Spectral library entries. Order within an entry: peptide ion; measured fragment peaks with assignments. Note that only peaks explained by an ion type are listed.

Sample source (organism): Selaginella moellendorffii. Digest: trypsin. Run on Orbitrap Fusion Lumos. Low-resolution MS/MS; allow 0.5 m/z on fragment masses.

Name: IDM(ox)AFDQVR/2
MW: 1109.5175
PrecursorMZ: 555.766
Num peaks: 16
274.23 6 y2
376.17 7 b3
402.38 8 y3
441.95 38 y7^2
447.39 9 b4
517.42 27 y4
518.40 9 y4+i
547.08 100 parent-H2O^2
594.41 9 b5
664.50 32 y5
735.55 34 y6
736.51 13 y6+i
882.60 13 y7
883.56 8 y7+i
936.66 11 b8
997.69 9 y8
Probability: 99%